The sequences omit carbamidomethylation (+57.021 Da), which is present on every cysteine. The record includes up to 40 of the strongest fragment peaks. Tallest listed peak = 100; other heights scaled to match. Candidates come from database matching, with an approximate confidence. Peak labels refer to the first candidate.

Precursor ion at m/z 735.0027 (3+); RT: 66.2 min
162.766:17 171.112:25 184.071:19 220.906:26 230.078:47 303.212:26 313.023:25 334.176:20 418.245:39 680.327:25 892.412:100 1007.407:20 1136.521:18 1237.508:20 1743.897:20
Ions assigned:
mz,ion
303.21,y2 +RK
418.25,y3 +D
680.33,y5 +FD
892.41,y7 +PD
230.08,b2 +ND
171.11,int IG
334.18,int IGY
Best candidate: NDYQIGYLTQDPDFDDRK (confidence 0.90)
Formula: C96H139N25O35
Calculated mass: 2201.9865 Da
Error: -0.1 ppm
Intensity explained: 63%
Cleavages seen: 5 of 17
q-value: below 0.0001
Protein: ABC transporter, ATP-binding protein (SPD_1385, A0A0H2ZP78)
Order not shown by the fragments: N1-D2, Y3-D11, P12-D13, F14-D15, R17-K18

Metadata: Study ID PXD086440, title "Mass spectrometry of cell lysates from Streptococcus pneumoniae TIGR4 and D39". Organisms in this study: Streptococcus pneumoniae TIGR4 and Streptococcus pneumoniae D39. For digestion, trypsin was used. Instrument used: Q Exactive HF.